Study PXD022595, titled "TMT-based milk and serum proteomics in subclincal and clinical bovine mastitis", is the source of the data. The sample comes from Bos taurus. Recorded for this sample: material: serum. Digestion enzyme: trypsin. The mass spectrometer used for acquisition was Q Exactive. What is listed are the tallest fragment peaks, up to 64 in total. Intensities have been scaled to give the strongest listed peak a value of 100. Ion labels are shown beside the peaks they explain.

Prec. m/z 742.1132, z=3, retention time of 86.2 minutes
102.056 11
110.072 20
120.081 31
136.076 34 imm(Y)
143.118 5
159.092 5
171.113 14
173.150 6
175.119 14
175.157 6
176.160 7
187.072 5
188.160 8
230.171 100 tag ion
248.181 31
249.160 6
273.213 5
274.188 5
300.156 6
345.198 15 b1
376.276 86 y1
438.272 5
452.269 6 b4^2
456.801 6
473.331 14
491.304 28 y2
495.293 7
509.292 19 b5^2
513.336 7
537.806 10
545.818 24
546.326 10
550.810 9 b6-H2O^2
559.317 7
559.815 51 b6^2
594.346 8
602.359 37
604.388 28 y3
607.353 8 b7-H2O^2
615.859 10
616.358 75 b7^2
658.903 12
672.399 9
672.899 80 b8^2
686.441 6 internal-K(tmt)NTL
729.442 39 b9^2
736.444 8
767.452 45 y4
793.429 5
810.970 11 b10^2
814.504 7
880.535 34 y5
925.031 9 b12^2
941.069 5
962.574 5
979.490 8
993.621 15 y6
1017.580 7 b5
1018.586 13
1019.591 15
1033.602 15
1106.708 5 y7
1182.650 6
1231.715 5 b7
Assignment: (tmt)-DSNK(tmt)NTLIIYLDK(tmt)
Confidence in the match: secure, 99%
Modifications: a TMT 6/10/11-plex tag on the N-terminus, a TMT 6/10/11-plex tag on K4 and a TMT 6/10/11-plex tag on K13
Cleavages seen: 10 of 12
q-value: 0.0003
Species: Bos taurus
Observed mass: 2223.318 Da
Residues whose order the peaks leave open: S2-K4